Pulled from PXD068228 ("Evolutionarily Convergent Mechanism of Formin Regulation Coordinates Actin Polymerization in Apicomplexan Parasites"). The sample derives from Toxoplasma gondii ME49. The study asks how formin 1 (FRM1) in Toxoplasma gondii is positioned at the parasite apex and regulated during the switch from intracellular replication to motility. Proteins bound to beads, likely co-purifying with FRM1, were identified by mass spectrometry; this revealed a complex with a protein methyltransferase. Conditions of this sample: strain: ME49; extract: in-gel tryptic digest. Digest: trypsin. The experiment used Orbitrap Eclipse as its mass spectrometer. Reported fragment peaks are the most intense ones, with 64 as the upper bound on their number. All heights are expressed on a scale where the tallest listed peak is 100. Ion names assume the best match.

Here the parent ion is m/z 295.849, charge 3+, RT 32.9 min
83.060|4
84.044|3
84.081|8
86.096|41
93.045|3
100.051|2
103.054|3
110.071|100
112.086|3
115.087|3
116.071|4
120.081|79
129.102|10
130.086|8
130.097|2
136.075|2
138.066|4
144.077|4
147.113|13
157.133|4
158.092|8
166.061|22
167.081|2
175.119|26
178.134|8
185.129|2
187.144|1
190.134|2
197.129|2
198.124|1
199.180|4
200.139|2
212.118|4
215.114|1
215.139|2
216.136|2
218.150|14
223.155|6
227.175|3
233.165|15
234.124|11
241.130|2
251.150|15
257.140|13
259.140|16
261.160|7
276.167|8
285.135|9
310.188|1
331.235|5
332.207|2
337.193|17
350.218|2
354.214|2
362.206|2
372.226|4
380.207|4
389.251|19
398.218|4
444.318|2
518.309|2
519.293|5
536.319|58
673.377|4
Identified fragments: y1 +R at 175.119, y2 +T at 276.167, y3 +L at 389.251, y4 +F at 536.319, y5 +H at 673.377, y5²⁺ at 337.193, b3 +VIH at 350.218, y1-NH3 at 158.092, y2-NH3 at 259.140, y3-NH3 at 372.226, y4-H2O at 518.309, y4-NH3 at 519.293, b3-H2O at 332.207, internal LT-CO at 187.144, internal LT-H2O at 197.129, internal LT at 215.139, internal IH-CO at 223.155, internal FL-CO at 233.165, internal IH at 251.150, internal HF-CO at 257.140, internal FL at 261.160, internal HF at 285.135, internal FLT at 362.206, internal IHF at 398.218, Imm-L/I at 86.096, Imm-H at 110.071, Imm-R-NH3 at 112.086, Imm-F at 120.081
Top candidate: VIHFLTR (high, 99%)
Molecular formula: C42H68N12O9; Monoisotopic mass: 884.5232 Da; Backbone bonds with an ion: 5 of 6; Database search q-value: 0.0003; Protein: Myosin-B/C (O00936); Position in protein: 809-815; Species: Toxoplasma gondii; Residues the ladder does not order: V1-I2